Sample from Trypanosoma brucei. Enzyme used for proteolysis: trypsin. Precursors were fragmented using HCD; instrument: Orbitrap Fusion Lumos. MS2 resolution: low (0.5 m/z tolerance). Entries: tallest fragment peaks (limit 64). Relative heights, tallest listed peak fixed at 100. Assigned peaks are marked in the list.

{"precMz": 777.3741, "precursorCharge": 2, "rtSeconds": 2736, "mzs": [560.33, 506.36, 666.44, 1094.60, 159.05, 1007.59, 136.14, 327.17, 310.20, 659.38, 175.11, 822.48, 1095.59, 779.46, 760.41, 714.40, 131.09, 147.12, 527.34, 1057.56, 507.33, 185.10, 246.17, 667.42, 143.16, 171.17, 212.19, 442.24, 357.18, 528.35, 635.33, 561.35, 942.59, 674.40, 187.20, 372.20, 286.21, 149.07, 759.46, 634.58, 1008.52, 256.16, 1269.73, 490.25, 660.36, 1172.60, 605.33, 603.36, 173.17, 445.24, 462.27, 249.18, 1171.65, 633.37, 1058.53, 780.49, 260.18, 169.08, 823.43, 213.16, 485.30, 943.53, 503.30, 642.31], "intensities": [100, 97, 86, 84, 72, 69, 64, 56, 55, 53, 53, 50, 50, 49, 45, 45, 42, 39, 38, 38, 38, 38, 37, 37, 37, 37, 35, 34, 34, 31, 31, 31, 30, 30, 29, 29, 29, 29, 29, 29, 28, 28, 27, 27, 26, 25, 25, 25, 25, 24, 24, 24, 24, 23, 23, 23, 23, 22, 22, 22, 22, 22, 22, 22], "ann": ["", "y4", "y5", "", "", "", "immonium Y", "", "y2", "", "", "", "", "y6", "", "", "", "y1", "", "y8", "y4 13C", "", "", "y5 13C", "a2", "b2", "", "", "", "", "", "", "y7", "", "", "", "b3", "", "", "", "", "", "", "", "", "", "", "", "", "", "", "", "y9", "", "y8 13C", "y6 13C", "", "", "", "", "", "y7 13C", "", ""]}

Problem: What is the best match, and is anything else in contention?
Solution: VADPNDYIC(+57.02)PVYK
Estimated confidence: 0.99
Other possibilities: none in contention